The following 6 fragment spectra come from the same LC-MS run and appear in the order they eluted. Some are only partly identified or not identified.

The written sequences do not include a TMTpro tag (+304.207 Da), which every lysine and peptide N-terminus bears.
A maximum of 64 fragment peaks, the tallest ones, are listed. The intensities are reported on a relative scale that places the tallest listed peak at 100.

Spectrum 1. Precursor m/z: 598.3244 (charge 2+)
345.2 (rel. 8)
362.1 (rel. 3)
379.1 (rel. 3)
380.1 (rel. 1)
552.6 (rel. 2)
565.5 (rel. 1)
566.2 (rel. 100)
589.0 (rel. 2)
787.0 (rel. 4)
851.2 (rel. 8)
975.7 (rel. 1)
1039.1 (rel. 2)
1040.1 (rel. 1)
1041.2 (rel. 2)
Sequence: AM(+15.99)VNDIGR
Assignment confidence: possible
Neutral mass: 1194.634 Da
Ions assigned:
345.2 (rel. 8) y3
362.1 (rel. 3) n/a
379.1 (rel. 3) n/a
380.1 (rel. 1) n/a
552.6 (rel. 2) n/a
565.5 (rel. 1) n/a
566.2 (rel. 100) n/a
589.0 (rel. 2) n/a
787.0 (rel. 4) n/a
851.2 (rel. 8) b5
975.7 (rel. 1) n/a
1039.1 (rel. 2) n/a
1040.1 (rel. 1) n/a
1041.2 (rel. 2) n/a

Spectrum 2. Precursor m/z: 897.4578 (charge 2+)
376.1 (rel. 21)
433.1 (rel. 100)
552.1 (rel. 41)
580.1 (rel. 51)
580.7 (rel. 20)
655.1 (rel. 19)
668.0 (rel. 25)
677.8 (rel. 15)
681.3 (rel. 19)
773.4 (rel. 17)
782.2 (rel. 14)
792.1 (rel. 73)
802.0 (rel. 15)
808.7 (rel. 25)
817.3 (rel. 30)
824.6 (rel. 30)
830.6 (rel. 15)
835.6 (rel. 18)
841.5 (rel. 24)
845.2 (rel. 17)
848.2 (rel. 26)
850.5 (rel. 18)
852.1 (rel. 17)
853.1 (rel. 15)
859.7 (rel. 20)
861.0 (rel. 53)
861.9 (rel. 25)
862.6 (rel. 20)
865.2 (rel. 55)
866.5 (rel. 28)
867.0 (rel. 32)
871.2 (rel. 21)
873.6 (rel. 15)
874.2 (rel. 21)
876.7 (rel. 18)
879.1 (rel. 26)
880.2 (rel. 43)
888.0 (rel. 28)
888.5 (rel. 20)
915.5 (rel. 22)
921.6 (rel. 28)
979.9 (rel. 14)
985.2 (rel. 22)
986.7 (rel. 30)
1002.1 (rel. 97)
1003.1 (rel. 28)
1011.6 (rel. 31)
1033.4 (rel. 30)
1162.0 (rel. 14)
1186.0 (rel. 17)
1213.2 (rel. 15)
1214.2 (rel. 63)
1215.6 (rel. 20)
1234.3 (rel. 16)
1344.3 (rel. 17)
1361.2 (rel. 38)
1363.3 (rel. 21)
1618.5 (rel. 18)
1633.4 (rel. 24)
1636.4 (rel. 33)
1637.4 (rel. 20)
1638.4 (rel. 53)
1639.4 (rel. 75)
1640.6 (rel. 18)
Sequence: QFPDQLSGGEQQR
Assignment confidence: confident
Modified residues: only the fixed ones
Neutral mass: 1792.901 Da
Order not shown by the fragments: P3-D4, S7-G9, Q11-R13
Ions assigned:
376.1 (rel. 21) n/a
433.1 (rel. 100) b1
552.1 (rel. 41) a2
580.1 (rel. 51) b2
580.7 (rel. 20) n/a
655.1 (rel. 19) n/a
668.0 (rel. 25) n/a
677.8 (rel. 15) n/a
681.3 (rel. 19) y12^2+
773.4 (rel. 17) n/a
782.2 (rel. 14) n/a
792.1 (rel. 73) b4
802.0 (rel. 15) n/a
808.7 (rel. 25) n/a
817.3 (rel. 30) n/a
824.6 (rel. 30) n/a
830.6 (rel. 15) n/a
835.6 (rel. 18) n/a
841.5 (rel. 24) n/a
845.2 (rel. 17) n/a
848.2 (rel. 26) n/a
850.5 (rel. 18) n/a
852.1 (rel. 17) n/a
853.1 (rel. 15) n/a
859.7 (rel. 20) n/a
861.0 (rel. 53) n/a
861.9 (rel. 25) n/a
862.6 (rel. 20) n/a
865.2 (rel. 55) n/a
866.5 (rel. 28) n/a
867.0 (rel. 32) n/a
871.2 (rel. 21) n/a
873.6 (rel. 15) n/a
874.2 (rel. 21) y8
876.7 (rel. 18) n/a
879.1 (rel. 26) n/a
880.2 (rel. 43) n/a
888.0 (rel. 28) prec-18^2+
888.5 (rel. 20) n/a
915.5 (rel. 22) n/a
921.6 (rel. 28) n/a
979.9 (rel. 14) n/a
985.2 (rel. 22) y9-17
986.7 (rel. 30) n/a
1002.1 (rel. 97) y9
1003.1 (rel. 28) y9 isotope
1011.6 (rel. 31) n/a
1033.4 (rel. 30) b6
1162.0 (rel. 14) n/a
1186.0 (rel. 17) n/a
1213.2 (rel. 15) n/a
1214.2 (rel. 63) y11
1215.6 (rel. 20) n/a
1234.3 (rel. 16) b9
1344.3 (rel. 17) y12-17
1361.2 (rel. 38) y12
1363.3 (rel. 21) b10
1618.5 (rel. 18) n/a
1633.4 (rel. 24) n/a
1636.4 (rel. 33) n/a
1637.4 (rel. 20) n/a
1638.4 (rel. 53) n/a
1639.4 (rel. 75) n/a
1640.6 (rel. 18) n/a

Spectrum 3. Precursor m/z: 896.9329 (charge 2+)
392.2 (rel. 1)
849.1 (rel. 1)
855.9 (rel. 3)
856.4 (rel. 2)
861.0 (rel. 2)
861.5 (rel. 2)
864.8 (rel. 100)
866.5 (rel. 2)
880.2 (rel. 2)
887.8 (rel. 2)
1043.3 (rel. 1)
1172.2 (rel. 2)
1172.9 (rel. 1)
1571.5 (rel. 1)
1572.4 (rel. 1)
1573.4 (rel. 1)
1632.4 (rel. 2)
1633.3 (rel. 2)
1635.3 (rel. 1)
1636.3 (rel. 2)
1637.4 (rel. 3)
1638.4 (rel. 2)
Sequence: SFNNIYEM(+15.99)ANNR
Assignment confidence: probable
Modified residues: oxidation on M8
Neutral mass: 1791.851 Da
Order not shown by the fragments: S1-Y6, E7-R12
Ions assigned:
392.2 (rel. 1) n/a
849.1 (rel. 1) n/a
855.9 (rel. 3) n/a
856.4 (rel. 2) n/a
861.0 (rel. 2) n/a
861.5 (rel. 2) n/a
864.8 (rel. 100) n/a
866.5 (rel. 2) n/a
880.2 (rel. 2) n/a
887.8 (rel. 2) n/a
1043.3 (rel. 1) b6
1172.2 (rel. 2) n/a
1172.9 (rel. 1) n/a
1571.5 (rel. 1) n/a
1572.4 (rel. 1) n/a
1573.4 (rel. 1) n/a
1632.4 (rel. 2) n/a
1633.3 (rel. 2) n/a
1635.3 (rel. 1) n/a
1636.3 (rel. 2) n/a
1637.4 (rel. 3) n/a
1638.4 (rel. 2) n/a

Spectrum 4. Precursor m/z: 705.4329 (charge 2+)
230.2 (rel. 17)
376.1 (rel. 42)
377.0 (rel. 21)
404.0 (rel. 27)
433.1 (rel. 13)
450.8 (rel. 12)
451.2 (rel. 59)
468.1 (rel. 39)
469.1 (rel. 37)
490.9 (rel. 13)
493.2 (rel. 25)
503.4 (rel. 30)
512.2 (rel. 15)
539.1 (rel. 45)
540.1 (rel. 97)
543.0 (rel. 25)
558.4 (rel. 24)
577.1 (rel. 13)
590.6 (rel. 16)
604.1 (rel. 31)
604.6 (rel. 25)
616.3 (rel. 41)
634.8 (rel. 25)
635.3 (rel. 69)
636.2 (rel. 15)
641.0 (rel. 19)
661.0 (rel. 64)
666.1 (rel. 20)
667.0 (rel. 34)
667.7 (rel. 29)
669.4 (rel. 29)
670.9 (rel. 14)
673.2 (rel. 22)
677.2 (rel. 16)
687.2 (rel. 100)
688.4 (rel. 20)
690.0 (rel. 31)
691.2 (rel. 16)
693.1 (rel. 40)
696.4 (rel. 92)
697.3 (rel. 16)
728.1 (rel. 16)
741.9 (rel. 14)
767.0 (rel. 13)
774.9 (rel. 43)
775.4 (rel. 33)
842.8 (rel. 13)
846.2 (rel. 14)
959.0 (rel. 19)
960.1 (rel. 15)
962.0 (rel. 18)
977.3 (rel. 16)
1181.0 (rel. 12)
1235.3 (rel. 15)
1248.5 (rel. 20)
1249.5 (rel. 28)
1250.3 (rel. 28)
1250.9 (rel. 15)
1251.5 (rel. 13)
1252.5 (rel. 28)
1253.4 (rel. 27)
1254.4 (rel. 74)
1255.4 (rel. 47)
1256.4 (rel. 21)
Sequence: QNLDALK
Assignment confidence: probable
Modified residues: only the fixed ones
Neutral mass: 1408.851 Da
Order not shown by the fragments: N2-L3
Ions assigned:
230.2 (rel. 17) n/a
376.1 (rel. 42) y4^2+
377.0 (rel. 21) n/a
404.0 (rel. 27) n/a
433.1 (rel. 13) b1
450.8 (rel. 12) n/a
451.2 (rel. 59) y1
468.1 (rel. 39) n/a
469.1 (rel. 37) n/a
490.9 (rel. 13) n/a
493.2 (rel. 25) n/a
503.4 (rel. 30) n/a
512.2 (rel. 15) n/a
539.1 (rel. 45) n/a
540.1 (rel. 97) n/a
543.0 (rel. 25) n/a
558.4 (rel. 24) n/a
577.1 (rel. 13) n/a
590.6 (rel. 16) n/a
604.1 (rel. 31) n/a
604.6 (rel. 25) n/a
616.3 (rel. 41) n/a
634.8 (rel. 25) n/a
635.3 (rel. 69) y3
636.2 (rel. 15) y3 isotope
641.0 (rel. 19) n/a
661.0 (rel. 64) n/a
666.1 (rel. 20) n/a
667.0 (rel. 34) n/a
667.7 (rel. 29) n/a
669.4 (rel. 29) n/a
670.9 (rel. 14) n/a
673.2 (rel. 22) n/a
677.2 (rel. 16) n/a
687.2 (rel. 100) n/a
688.4 (rel. 20) n/a
690.0 (rel. 31) n/a
691.2 (rel. 16) n/a
693.1 (rel. 40) n/a
696.4 (rel. 92) prec-18^2+
697.3 (rel. 16) n/a
728.1 (rel. 16) n/a
741.9 (rel. 14) n/a
767.0 (rel. 13) n/a
774.9 (rel. 43) n/a
775.4 (rel. 33) b4
842.8 (rel. 13) n/a
846.2 (rel. 14) b5
959.0 (rel. 19) n/a
960.1 (rel. 15) n/a
962.0 (rel. 18) n/a
977.3 (rel. 16) y6
1181.0 (rel. 12) n/a
1235.3 (rel. 15) n/a
1248.5 (rel. 20) n/a
1249.5 (rel. 28) n/a
1250.3 (rel. 28) n/a
1250.9 (rel. 15) n/a
1251.5 (rel. 13) n/a
1252.5 (rel. 28) n/a
1253.4 (rel. 27) n/a
1254.4 (rel. 74) n/a
1255.4 (rel. 47) n/a
1256.4 (rel. 21) n/a

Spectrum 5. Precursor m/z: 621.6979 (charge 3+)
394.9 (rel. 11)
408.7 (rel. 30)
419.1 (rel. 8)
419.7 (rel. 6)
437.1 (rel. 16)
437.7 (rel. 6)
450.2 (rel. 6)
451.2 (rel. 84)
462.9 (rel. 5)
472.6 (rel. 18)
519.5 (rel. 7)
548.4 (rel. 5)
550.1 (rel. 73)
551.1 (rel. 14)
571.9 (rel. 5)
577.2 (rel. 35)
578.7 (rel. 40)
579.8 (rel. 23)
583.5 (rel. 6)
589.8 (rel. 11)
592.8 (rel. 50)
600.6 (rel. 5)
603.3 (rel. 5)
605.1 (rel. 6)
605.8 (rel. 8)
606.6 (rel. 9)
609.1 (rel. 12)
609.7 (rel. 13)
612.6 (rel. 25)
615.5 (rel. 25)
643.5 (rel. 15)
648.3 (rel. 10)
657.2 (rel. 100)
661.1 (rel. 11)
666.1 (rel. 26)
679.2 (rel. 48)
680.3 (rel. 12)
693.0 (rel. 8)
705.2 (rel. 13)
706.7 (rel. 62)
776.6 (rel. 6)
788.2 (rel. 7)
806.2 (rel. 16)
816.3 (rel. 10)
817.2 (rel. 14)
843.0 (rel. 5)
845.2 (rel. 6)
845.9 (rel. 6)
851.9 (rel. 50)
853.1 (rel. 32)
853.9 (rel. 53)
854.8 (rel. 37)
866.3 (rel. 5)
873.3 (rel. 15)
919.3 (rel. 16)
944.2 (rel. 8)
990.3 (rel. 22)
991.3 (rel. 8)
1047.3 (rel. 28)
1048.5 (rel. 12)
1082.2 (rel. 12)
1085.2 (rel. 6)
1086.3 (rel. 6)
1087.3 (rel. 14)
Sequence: TLGETIAGHEVK
Assignment confidence: confident
Modified residues: only the fixed ones
Neutral mass: 1862.072 Da
Order not shown by the fragments: T1-E4
Ions assigned:
394.9 (rel. 11) n/a
408.7 (rel. 30) y4^2+
419.1 (rel. 8) n/a
419.7 (rel. 6) n/a
437.1 (rel. 16) y5^2+
437.7 (rel. 6) n/a
450.2 (rel. 6) n/a
451.2 (rel. 84) b6-18^2+ or y1
462.9 (rel. 5) n/a
472.6 (rel. 18) y6^2+
519.5 (rel. 7) n/a
548.4 (rel. 5) n/a
550.1 (rel. 73) y2
551.1 (rel. 14) y2 isotope
571.9 (rel. 5) n/a
577.2 (rel. 35) n/a
578.7 (rel. 40) n/a
579.8 (rel. 23) n/a
583.5 (rel. 6) n/a
589.8 (rel. 11) n/a
592.8 (rel. 50) b9^2+
600.6 (rel. 5) n/a
603.3 (rel. 5) n/a
605.1 (rel. 6) n/a
605.8 (rel. 8) n/a
606.6 (rel. 9) n/a
609.1 (rel. 12) n/a
609.7 (rel. 13) n/a
612.6 (rel. 25) n/a
615.5 (rel. 25) prec-18^3+
643.5 (rel. 15) n/a
648.3 (rel. 10) b10-18^2+
657.2 (rel. 100) b10^2+
661.1 (rel. 11) n/a
666.1 (rel. 26) n/a
679.2 (rel. 48) y3
680.3 (rel. 12) y3 isotope
693.0 (rel. 8) n/a
705.2 (rel. 13) b4
706.7 (rel. 62) b11^2+
776.6 (rel. 6) n/a
788.2 (rel. 7) b5-18
806.2 (rel. 16) b5
816.3 (rel. 10) y4
817.2 (rel. 14) n/a
843.0 (rel. 5) n/a
845.2 (rel. 6) n/a
845.9 (rel. 6) n/a
851.9 (rel. 50) n/a
853.1 (rel. 32) n/a
853.9 (rel. 53) n/a
854.8 (rel. 37) n/a
866.3 (rel. 5) n/a
873.3 (rel. 15) y5
919.3 (rel. 16) b6
944.2 (rel. 8) n/a
990.3 (rel. 22) b7
991.3 (rel. 8) b7 isotope
1047.3 (rel. 28) b8
1048.5 (rel. 12) b8 isotope
1082.2 (rel. 12) n/a
1085.2 (rel. 6) n/a
1086.3 (rel. 6) n/a
1087.3 (rel. 14) n/a

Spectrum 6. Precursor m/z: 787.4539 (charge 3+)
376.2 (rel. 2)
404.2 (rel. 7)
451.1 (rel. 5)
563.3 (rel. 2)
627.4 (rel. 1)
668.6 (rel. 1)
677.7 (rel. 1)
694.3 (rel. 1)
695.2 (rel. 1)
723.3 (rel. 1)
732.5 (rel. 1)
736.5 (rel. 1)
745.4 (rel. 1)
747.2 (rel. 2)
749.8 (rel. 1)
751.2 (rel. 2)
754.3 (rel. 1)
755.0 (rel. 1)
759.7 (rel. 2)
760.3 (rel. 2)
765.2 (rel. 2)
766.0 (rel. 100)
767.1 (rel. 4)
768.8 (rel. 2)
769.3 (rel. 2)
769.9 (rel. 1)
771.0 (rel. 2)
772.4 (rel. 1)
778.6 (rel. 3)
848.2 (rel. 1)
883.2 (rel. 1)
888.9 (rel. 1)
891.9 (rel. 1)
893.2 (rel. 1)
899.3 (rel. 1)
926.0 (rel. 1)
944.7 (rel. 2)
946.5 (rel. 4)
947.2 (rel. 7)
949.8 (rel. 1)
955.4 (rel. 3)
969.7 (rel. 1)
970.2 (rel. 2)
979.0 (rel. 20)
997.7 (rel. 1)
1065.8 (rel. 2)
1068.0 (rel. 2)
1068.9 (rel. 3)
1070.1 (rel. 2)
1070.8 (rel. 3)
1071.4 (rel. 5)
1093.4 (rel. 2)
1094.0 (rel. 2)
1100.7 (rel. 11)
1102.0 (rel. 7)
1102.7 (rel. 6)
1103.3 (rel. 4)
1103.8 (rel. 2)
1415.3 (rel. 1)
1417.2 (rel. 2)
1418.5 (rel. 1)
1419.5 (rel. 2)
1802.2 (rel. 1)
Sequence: VPEETM(+15.99)VEELKK
Assignment confidence: probable
Modified residues: oxidation on M6
Neutral mass: 2359.340 Da
Order not shown by the fragments: P2-E8, E9-K11
Ions assigned:
376.2 (rel. 2) n/a
404.2 (rel. 7) b1
451.1 (rel. 5) y1
563.3 (rel. 2) y4^2+
627.4 (rel. 1) n/a
668.6 (rel. 1) n/a
677.7 (rel. 1) n/a
694.3 (rel. 1) n/a
695.2 (rel. 1) n/a
723.3 (rel. 1) n/a
732.5 (rel. 1) n/a
736.5 (rel. 1) n/a
745.4 (rel. 1) n/a
747.2 (rel. 2) n/a
749.8 (rel. 1) n/a
751.2 (rel. 2) n/a
754.3 (rel. 1) n/a
755.0 (rel. 1) n/a
759.7 (rel. 2) n/a
760.3 (rel. 2) n/a
765.2 (rel. 2) n/a
766.0 (rel. 100) n/a
767.1 (rel. 4) n/a
768.8 (rel. 2) n/a
769.3 (rel. 2) n/a
769.9 (rel. 1) n/a
771.0 (rel. 2) n/a
772.4 (rel. 1) n/a
778.6 (rel. 3) n/a
848.2 (rel. 1) n/a
883.2 (rel. 1) n/a
888.9 (rel. 1) n/a
891.9 (rel. 1) n/a
893.2 (rel. 1) n/a
899.3 (rel. 1) n/a
926.0 (rel. 1) n/a
944.7 (rel. 2) n/a
946.5 (rel. 4) b11-18^2+
947.2 (rel. 7) n/a
949.8 (rel. 1) n/a
955.4 (rel. 3) b11^2+
969.7 (rel. 1) n/a
970.2 (rel. 2) n/a
979.0 (rel. 20) y11^2+
997.7 (rel. 1) n/a
1065.8 (rel. 2) n/a
1068.0 (rel. 2) n/a
1068.9 (rel. 3) n/a
1070.1 (rel. 2) n/a
1070.8 (rel. 3) n/a
1071.4 (rel. 5) n/a
1093.4 (rel. 2) n/a
1094.0 (rel. 2) n/a
1100.7 (rel. 11) n/a
1102.0 (rel. 7) n/a
1102.7 (rel. 6) n/a
1103.3 (rel. 4) n/a
1103.8 (rel. 2) n/a
1415.3 (rel. 1) n/a
1417.2 (rel. 2) n/a
1418.5 (rel. 1) n/a
1419.5 (rel. 2) n/a
1802.2 (rel. 1) n/a

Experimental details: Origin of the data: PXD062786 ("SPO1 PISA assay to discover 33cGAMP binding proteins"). Organism of origin: Bacillus phage SPO1. The study asks which proteins in Bacillus phage SPO1-infected cell lysate bind the bacterial immune signal 3′3′-cGAMP, as part of discovering the anti-CBASS protein Acb4. Lysates were incubated with buffer, 3′3′-cGAMP or 3′3′-cGG, heated across a temperature gradient, and the soluble proteins were compared by TMT-multiplexed proteome integral solubility alteration (PISA) proteomics. Sample conditions: material: phage-infected cell lysate; extract: soluble protein after heat treatment (PISA); multiplexed conditions: buffer control, 3′3′-cGAMP 200 µM, 3′3′-cGG 200 µM; heat gradient 48–58 °C. Digest: trypsin. Acquisition: CID on Orbitrap Eclipse. The fragment scans are low resolution (about ±0.5 m/z).